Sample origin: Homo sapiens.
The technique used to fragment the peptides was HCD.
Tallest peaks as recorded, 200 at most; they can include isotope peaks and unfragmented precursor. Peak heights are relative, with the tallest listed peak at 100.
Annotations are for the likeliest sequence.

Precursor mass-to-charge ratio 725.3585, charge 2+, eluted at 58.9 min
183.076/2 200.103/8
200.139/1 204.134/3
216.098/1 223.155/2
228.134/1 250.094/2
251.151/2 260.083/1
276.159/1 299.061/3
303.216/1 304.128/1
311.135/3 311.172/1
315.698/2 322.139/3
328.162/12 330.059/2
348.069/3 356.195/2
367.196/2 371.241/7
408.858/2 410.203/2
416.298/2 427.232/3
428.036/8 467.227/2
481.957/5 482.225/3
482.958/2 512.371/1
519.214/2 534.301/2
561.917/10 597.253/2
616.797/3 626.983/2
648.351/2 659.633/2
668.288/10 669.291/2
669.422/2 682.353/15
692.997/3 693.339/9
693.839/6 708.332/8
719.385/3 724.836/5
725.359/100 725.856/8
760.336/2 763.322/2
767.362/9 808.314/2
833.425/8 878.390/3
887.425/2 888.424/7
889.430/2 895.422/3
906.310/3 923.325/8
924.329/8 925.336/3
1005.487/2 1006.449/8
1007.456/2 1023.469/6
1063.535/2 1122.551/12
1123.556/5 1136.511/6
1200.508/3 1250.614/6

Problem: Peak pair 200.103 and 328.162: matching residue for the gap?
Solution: It works out to 128.059, which fits glutamine (Q) (residue mass 128.059).

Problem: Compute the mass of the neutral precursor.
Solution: The expression (m/z − 1.00728) × 2 evaluates to 1448.702 Da.

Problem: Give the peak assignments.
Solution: y2 +GK = 204.134, y3 +Y = 367.196, y4 +D = 482.225, y5 +D = 597.253, y6 +A = 668.288, y7 +V = 767.362, y8 +Q = 895.422, y9 +Q = 1023.469, y10 +V = 1122.551, y11 +Q = 1250.614, b2 +AQ = 200.103, b3 +Q = 328.162, b4 +V = 427.232, y8-17 = 878.390, y9-17 = 1006.449, y11-18(2+) = 616.797, b2-17 = 183.076, b3-17 = 311.135, b4-17 = 410.203, QQV internal = 356.195, y6 isotope = 669.291, y9-17 isotope = 1007.456, y10 isotope = 1123.556

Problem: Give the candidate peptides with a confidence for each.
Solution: AQQVQQVADDYGK - confident

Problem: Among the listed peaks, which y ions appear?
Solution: y2, y3, y4, y5, y6, y7, y8, y9, y10 and y11.